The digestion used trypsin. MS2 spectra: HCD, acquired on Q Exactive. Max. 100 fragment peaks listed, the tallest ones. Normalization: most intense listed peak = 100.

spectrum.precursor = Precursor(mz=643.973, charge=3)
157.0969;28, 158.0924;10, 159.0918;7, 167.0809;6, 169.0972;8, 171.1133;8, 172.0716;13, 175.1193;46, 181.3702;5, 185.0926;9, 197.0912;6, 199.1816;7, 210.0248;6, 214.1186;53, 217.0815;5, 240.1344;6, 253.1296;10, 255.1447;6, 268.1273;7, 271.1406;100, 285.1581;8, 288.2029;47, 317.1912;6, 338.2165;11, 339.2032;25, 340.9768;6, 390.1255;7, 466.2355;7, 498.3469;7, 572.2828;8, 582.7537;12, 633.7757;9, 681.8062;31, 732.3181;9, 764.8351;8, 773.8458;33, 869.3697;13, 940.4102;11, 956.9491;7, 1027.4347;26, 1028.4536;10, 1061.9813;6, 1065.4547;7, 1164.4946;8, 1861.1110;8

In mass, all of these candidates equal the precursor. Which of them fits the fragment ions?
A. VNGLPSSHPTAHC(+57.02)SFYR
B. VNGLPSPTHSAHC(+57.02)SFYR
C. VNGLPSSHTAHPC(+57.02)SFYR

Pick B, VNGLPSPTHSAHC(+57.02)SFYR.

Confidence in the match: almost certain, 99%
Fragment annotation: 271.1406: b3, 214.1186: b2, 175.1193: y1, 773.8458: y13++, 681.8062: y11++, 157.0969: internal PS-CO, 1027.4347: y8, 869.3697: y6, 172.0716: internal NG, 582.7537: y9++, 940.4102: y7, 158.0924: y1-NH3, 253.1296: b3-H2O, 185.0926: internal PS, 732.3181: y5, 1164.4946: y9, 572.2828: y4, 764.8351: y13-H2O++, 285.1581: internal NGL, 171.1133: internal GL, 167.0809: internal PS-H2O, 197.0912: b2-NH3